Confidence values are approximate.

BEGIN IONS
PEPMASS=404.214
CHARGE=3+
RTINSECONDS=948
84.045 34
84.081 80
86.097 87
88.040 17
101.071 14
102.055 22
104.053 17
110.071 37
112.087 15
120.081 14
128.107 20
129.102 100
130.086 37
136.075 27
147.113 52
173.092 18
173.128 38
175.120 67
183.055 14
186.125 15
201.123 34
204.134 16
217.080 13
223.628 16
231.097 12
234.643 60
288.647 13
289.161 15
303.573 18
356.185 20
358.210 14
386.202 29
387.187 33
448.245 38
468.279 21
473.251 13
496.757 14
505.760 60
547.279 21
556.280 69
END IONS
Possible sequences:
  VTDAIGADHRR (confident, 99%)
Mods: none
Calculated mass: 1209.6214 Da
Matched intensity: 51%
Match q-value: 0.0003
Protein: Dihydroorotate dehydrogenase (quinone), mitochondrial (DHODH, Q5E9W3)
Position in protein: 385-395
Precursor neutral mass: 1209.620 Da
Order not shown by the fragments: G6-D8, H9-R10
Explained peaks: 175.12 -> y1; 468.28 -> y3; 234.64 -> y3^2; 356.19 -> y6^2; 448.25 -> y8^2; 505.76 -> y9^2; 556.28 -> y10^2; 201.12 -> b2; 387.19 -> b4; 496.76 -> y9-H2O^2; 547.28 -> y10-H2O^2; 173.13 -> a2; 217.08 -> internal TD; 86.10 -> imm L/I; 88.04 -> imm D; 110.07 -> imm H; 112.09 -> imm R-NH3

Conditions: In terms of species, the sample is from Bos taurus. Sample conditions: strain: German Holstein; material: kidney cortex and medulla; medium: total mixed ration, 15% crude protein. The proteins had been digested by trypsin. Tandem mass spectra were obtained on Q Exactive HF.